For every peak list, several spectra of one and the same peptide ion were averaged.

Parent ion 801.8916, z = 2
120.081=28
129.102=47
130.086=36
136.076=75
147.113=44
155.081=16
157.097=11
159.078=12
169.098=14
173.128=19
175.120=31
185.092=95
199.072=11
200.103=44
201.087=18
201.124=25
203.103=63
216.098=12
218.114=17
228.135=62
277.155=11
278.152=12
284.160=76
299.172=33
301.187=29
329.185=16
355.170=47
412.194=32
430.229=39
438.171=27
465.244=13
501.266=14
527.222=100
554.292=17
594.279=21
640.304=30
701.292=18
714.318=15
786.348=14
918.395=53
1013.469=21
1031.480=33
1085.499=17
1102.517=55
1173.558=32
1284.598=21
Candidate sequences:
1. TTVQAAIDYIN[Deamidated]GHQA (99%)
Theoretical neutral mass: 1601.7686 Da
Matched intensity: 73%
From protein: Acyl carrier protein (acpP, P0A6A8)
Residues: 64-78
Peak labels:
mz,ion
136.076,imm Y
173.128,int(TV-28)
185.092,b2-18
200.103,y2-18
201.087,y2-17
201.124,int(TV)
203.103,b2
218.114,y2
228.135,int(VQ)
277.155,int(YI)
284.160,b3-18
299.172,int(VQA)
329.185,int(TVQ)
355.170,y3
412.194,y4
430.229,b4
438.171,int(N[Deamidated]GHQ)
501.266,b5
527.222,y5
554.292,b6-18
640.304,y6
786.348,y7-17
918.395,y8
1013.469,y9-18
1031.480,y9
1085.499,y10-17
1102.517,y10
1173.558,y11

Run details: Material from Escherichia coli was analysed. Note that fragmentation was by HCD.